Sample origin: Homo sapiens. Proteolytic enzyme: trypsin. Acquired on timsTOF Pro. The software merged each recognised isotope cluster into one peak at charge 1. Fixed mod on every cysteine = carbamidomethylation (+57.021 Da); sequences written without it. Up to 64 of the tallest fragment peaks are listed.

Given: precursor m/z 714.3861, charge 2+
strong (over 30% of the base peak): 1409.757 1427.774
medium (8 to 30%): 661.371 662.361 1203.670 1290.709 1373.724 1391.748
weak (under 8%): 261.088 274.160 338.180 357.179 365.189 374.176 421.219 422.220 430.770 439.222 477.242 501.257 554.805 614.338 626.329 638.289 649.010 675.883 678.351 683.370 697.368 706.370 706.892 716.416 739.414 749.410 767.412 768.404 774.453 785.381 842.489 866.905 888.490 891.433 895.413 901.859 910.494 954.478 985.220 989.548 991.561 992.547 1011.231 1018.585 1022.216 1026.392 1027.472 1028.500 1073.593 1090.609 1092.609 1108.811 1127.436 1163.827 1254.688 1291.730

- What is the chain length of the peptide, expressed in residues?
  12 residues.

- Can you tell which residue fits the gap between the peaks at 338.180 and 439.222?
  The gap equals 101.042 and corresponds to threonine (T), which has a residue mass of 101.048.

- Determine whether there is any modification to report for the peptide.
  Modifications to report: none.

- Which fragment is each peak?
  [(661.37, "y5"), (774.45, "y6"), (888.49, "y7"), (989.55, "y8"), (1090.61, "y9"), (1203.67, "y10"), (1290.71, "y11"), (338.18, "b3"), (439.22, "b4"), (767.41, "b7"), (1027.47, "b9"), (421.22, "b4-H2O"), (739.41, "a7"), (1427.77, "precursor")]

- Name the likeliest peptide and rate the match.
  HSLTTNIMEILR
Confidence: 99%

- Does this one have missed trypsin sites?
  None.